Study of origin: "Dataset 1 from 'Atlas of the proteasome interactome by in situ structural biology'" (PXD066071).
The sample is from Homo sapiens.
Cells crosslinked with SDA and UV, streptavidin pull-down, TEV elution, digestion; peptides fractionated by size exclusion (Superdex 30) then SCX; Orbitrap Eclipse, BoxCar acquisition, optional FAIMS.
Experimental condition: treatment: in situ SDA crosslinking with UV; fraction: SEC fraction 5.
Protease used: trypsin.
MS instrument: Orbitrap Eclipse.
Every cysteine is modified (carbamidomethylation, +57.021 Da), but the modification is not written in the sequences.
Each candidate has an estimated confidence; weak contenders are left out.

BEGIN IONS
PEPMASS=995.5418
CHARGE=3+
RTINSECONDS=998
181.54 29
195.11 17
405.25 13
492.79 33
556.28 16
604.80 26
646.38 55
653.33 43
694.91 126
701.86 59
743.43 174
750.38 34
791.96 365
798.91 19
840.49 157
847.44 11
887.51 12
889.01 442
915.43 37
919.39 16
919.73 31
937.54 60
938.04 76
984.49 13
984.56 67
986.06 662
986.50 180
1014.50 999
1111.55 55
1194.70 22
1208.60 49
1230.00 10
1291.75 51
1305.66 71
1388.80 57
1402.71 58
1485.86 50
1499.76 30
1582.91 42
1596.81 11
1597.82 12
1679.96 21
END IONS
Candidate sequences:
- RVNQSENSVPPPPPPPPPLPPPPPNPIR 90%
Precursor error: +0.1 ppm | Share of listed intensity explained: 98% | Cleavages seen: 12 of 27 | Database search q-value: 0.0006 | Taxon: Homo sapiens | Neutral mass: 2983.604 Da | Order not fixed by the main ion series: R1-S8, P18-L19, P21-R28
Identified fragments:
887.51 → y8
984.56 → y9
492.79 → y9^2
1194.70 → y11
1291.75 → y12
646.38 → y12^2
1388.80 → y13
694.91 → y13^2
1485.86 → y14
743.43 → y14^2
1582.91 → y15
791.96 → y15^2
1679.96 → y16
840.49 → y16^2
889.01 → y17^2
937.54 → y18^2
986.06 → y19^2
915.43 → b8
1014.50 → b9
1111.55 → b10
556.28 → b10^2
1208.60 → b11
604.80 → b11^2
1305.66 → b12
653.33 → b12^2
1402.71 → b13
701.86 → b13^2
1499.76 → b14
750.38 → b14^2
1596.81 → b15
798.91 → b15^2
847.44 → b16^2
986.50 → a9
195.11 → int PP
405.25 → int PPPL
938.04 → y18^2 iso1
1597.82 → b15 iso1